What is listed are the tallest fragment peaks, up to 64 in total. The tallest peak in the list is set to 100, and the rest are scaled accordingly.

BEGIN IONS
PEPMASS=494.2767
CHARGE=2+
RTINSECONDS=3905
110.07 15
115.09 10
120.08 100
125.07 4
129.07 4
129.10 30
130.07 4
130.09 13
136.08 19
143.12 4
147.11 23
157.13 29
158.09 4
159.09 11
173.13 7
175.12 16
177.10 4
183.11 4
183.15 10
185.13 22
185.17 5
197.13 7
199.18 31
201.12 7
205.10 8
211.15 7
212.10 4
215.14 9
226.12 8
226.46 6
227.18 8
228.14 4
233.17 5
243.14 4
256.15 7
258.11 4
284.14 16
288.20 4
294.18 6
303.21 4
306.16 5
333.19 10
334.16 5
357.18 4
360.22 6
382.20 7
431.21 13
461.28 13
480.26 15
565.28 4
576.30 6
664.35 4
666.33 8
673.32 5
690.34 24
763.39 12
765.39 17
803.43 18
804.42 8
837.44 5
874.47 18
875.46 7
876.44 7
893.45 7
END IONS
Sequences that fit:
1. IAINDTGGVK: 0.99
PTMs: none | Calculated mass: 986.5397 Da | Precursor error: -0.8 ppm | Intensity explained: 30% | Bond coverage: 8 of 9 | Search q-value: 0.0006 | Peptide ends: one end was not made by the enzyme | Order not fixed by the main ion series: G8-V9
Peak labels: {"y1-H2O": 129.10, "y1-NH3": 130.09, "y1": 147.11, "a2": 157.13, "b2": 185.13, "y3": 303.21, "y4": 360.22, "y5": 461.28, "y6": 576.30, "y7-NH3": 673.32, "y7": 690.34, "y8": 803.43, "y9": 874.47}

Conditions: Proteolytic enzyme: trypsin. Fragmentation technique: HCD.